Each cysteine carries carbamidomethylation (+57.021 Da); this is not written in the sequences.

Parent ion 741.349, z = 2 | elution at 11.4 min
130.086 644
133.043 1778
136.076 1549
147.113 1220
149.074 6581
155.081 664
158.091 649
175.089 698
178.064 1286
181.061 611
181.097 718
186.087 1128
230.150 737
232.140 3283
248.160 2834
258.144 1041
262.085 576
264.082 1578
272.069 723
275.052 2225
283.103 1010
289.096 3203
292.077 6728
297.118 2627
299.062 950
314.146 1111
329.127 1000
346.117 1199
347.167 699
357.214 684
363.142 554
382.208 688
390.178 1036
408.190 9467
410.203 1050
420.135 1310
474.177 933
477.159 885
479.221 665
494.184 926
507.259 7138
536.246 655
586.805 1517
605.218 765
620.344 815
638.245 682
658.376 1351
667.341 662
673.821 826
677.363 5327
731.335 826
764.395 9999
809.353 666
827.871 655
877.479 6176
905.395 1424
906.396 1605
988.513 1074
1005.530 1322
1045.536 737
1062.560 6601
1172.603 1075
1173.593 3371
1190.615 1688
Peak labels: 130.09: y1-NH3; 133.04: imm. C(cam); 147.11: y1; 158.09: int QG-CO; 186.09: int QG; 230.15: y2-H2O; 248.16: y2; 258.14: int LSG; 262.09: int CT; 264.08: a2; 289.10: int CQ; 292.08: b2; 314.15: int QGQ; 346.12: int CQG; 357.21: int SGIV; 390.18: y3-H2O; 408.19: y3; 420.14: b3; 474.18: int CQGQ; 477.16: b4; 507.26: y4; 586.81: y11-H2O++; 605.22: b5; 620.34: y5; 677.36: y6; 764.40: y7; 877.48: y8; 988.51: y9-NH3; 1005.53: y9; 1045.54: y10-NH3; 1062.56: y10; 1172.60: y11-H2O; 1173.59: y11-NH3; 1190.62: y11
First choice: MCQGQLSGIVCTK
ID confidence: near certain
PTMs: only the fixed ones
Monoisotopic mass: 1480.6836 Da
Organism: Homo sapiens
Peptide ends: one end was not made by the enzyme
Order not fixed by the main ion series: M1-C2

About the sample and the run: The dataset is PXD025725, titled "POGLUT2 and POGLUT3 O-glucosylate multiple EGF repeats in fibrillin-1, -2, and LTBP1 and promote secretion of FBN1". The sample comes from Homo sapiens. Sample details: strain: HEK293T; material: recombinant protein purified from conditioned medium; genotype: wild type; protein: FBN1 N-terminal fragment. Enzyme used for proteolysis: trypsin. Fragmentation: HCD; instrument: Q Exactive.